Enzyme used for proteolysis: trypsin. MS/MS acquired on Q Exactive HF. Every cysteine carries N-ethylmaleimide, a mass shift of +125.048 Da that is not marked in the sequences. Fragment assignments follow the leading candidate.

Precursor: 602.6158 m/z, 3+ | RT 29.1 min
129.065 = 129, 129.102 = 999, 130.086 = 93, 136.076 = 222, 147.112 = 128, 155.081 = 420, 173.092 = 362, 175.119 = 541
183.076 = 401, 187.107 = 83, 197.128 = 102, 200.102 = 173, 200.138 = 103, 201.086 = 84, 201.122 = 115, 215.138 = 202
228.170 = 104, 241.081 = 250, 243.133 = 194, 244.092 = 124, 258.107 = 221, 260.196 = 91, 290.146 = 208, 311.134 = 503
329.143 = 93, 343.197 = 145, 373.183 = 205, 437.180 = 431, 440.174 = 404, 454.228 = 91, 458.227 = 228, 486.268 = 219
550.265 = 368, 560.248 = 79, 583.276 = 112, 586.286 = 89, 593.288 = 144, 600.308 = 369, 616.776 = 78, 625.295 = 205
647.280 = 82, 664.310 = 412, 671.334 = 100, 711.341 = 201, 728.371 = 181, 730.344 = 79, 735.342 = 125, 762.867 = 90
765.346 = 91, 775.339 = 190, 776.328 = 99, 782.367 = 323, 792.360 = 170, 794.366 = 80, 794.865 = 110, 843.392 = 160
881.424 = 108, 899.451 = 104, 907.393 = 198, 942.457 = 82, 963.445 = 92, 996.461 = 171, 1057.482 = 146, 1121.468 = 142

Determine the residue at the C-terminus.
Residue: arginine (R).

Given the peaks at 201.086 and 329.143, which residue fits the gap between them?
The difference is 128.057, which corresponds to glutamine (Q), residue mass 128.059.

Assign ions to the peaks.
175.119 [y1 +R], 290.146 [y2 +D], 437.180 [y3 +M[Oxidation]], 550.265 [y4 +L], 664.310 [y5 +N], 792.360 [y6 +Q], 907.393 [y7 +D], 625.295 [y10 2+ +KDV], 201.086 [b2 +EA], 329.143 [b3 +Q], 899.451 [b8], 373.183 [y3-CH4SO], 486.268 [y4-CH4SO], 600.308 [y5-CH4SO], 647.280 [y5-NH3], 728.371 [y6-CH4SO], 775.339 [y6-NH3], 843.392 [y7-CH4SO], 942.457 [y8-CH4SO], 616.776 [y10-NH3 2+], 730.344 [y12-H2O 2+], 794.366 [y13-H2O 2+], 794.865 [y13-NH3 2+], 183.076 [b2-H2O], 311.134 [b3-H2O], 440.174 [b4-H2O], 782.367 [b7-H2O], 996.461 [b9-H2O], 173.092 [a2], 200.102 [int(AQ)], 228.170 [int(VK)], 244.092 [int(DQ)], 258.107 [int(QE)], 343.197 [int(VKD)], 458.227 [int(KDVD)]

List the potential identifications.
EAQEVKDVDQNLM[Oxidation]DR, 99%

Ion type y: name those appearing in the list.
y1, y2, y3, y4, y5, y6, y7 and y10.

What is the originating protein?
Laminin subunit gamma-1 (Lamc1, F1MAA7), residues 1086 to 1100.

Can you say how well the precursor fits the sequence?
The mass error is -0.3 ppm, as the calculated m/z is 602.6160.

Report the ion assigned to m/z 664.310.
m/z 664.310 is labelled y5, which refers to the last 5 residues (NLMDR), charge 1+.